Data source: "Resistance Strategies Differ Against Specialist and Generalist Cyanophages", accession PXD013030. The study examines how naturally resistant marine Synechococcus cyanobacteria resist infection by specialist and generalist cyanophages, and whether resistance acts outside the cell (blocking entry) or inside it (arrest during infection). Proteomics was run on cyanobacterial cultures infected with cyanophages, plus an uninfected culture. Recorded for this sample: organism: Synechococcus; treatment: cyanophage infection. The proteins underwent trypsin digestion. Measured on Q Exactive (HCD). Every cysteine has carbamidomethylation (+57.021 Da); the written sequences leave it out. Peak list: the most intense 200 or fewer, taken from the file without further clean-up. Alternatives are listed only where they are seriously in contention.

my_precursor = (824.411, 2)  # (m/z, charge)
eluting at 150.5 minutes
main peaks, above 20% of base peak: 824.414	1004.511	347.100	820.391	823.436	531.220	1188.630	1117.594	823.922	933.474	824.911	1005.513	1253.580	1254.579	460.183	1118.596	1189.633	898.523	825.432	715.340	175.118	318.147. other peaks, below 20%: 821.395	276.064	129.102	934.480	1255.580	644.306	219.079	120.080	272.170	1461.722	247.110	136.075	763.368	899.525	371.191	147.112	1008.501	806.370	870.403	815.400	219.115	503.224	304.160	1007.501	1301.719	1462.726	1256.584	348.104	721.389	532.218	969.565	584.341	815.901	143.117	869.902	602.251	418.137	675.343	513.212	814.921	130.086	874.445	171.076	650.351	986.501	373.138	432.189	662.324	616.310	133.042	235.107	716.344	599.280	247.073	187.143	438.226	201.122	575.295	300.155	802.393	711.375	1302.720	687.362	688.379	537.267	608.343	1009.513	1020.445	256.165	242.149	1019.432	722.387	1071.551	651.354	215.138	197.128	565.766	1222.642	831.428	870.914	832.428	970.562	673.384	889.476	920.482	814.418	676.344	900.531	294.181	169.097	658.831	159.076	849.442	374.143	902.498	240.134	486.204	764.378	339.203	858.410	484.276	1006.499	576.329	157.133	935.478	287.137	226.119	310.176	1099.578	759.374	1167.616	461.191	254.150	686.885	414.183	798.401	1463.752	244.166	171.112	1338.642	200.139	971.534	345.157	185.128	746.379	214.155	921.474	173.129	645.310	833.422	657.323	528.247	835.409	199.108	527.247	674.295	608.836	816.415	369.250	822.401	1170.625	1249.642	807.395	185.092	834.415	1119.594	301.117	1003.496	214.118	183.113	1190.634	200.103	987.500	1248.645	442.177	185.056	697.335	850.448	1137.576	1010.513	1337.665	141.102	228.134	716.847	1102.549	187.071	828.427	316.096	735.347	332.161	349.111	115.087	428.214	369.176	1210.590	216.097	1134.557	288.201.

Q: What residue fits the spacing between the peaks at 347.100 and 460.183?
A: Peak-to-peak difference 113.083; matches leucine or isoleucine (L/I), residue mass 113.084.

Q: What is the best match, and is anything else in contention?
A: CDALAIAIGTSHGAYK
Certainty: 99%
Other contenders: none in contention

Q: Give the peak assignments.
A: 147.112 [y1 +K], 310.176 [y2 +Y], 575.295 [y5 +HGA], 662.324 [y6 +S], 763.368 [y7 +T], 820.391 [y8 +G], 933.474 [y9 +I], 1004.511 [y10 +A], 1117.594 [y11 +I], 1188.630 [y12 +A], 1301.719 [y13 +L], 686.885 [y14++ +A], 276.064 [b2 +CD], 347.100 [b3 +A], 460.183 [b4 +L], 531.220 [b5 +A], 644.306 [b6 +I], 715.340 [b7 +A], 828.427 [b8 +I], 986.501 [b10 +GT], 1210.590 [b12 +SH], 1338.642 [b14 +GA], 129.102 [y1-H2O], 130.086 [y1-NH3], 1099.578 [y11-H2O], 1170.625 [y12-H2O], 442.177 [b4-H2O], 513.212 [b5-H2O], 697.335 [b7-H2O], 133.042 [a1], 432.189 [a4], 503.224 [a5], 616.310 [a6], 815.400 [precursor-H2O++], 143.117 [internal-IG-CO], 157.133 [internal-AL-CO], 159.076 [internal-GT], 171.112 [internal-IG], 185.128 [internal-AL], 187.071 [internal-DA], 235.107 [internal-AY], 242.149 [internal-AIG], 256.165 [internal-ALA], 300.155 [internal-DAL], 369.250 [internal-ALAI], 371.191 [internal-DALA], 136.075 [Imm-Y], 348.104 [b3 13C], 349.111 [b3 13C2], 461.191 [b4 13C], 645.310 [b6 13C], 716.344 [b7 13C], 764.378 [y7 13C], 815.901 [precursor-H2O++ 13C], 821.395 [y8 13C], 822.401 [y8 13C2], 934.480 [y9 13C], 935.478 [y9 13C2], 987.500 [b10 13C], 1005.513 [y10 13C], 1118.596 [y11 13C], 1119.594 [y11 13C2], 1189.633 [y12 13C], 1190.634 [y12 13C2], 1302.720 [y13 13C]

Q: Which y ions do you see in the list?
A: y1, y2, y5, y6, y7, y8, y9, y10, y11, y12, y13 and y14.

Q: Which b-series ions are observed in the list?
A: b2, b3, b4, b5, b6, b7, b8, b10, b12 and b14.

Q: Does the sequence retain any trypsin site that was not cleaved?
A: Count: 0.